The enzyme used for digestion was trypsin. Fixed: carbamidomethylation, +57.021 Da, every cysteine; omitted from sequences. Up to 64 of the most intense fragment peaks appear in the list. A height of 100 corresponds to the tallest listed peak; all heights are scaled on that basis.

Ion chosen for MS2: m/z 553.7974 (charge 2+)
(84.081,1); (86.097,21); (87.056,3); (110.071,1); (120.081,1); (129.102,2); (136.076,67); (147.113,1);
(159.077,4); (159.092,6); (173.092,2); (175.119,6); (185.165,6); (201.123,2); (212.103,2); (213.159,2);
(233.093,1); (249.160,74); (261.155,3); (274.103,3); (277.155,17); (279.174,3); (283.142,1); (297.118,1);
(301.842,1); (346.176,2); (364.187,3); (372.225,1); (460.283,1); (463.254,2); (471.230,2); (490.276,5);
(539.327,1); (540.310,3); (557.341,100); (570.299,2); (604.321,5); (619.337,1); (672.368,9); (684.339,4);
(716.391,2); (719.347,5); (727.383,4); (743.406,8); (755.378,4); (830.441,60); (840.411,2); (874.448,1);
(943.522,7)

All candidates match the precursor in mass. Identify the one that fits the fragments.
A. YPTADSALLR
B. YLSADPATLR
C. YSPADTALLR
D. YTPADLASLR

YLSADPATLR (B). Count of matched b and y ions: 2 for A, 9 for B, 2 for C and 2 for D.

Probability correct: 0.99
Peaks accounted for: 86.097 imm. L/I, 136.076 imm. Y, 159.077 internal-SA, 173.092 internal-AT, 175.119 y1, 201.123 internal-LS, 249.160 a2, 274.103 internal-SAD, 277.155 b2, 279.174 y5++, 346.176 b3-H2O, 364.187 b3, 372.225 y3-NH3, 463.254 y9-H2O++, 539.327 y5-H2O, 540.310 y5-NH3, 557.341 y5, 672.368 y6, 743.406 y7, 830.441 y8, 943.522 y9
Likely also present: RQGEVNAWDNPAFR (3+, m/z 553.94): 471.230 b4, 490.276 y4, 570.299 b5, 604.321 y5, 684.339 b6, 719.347 y6, 755.378 b7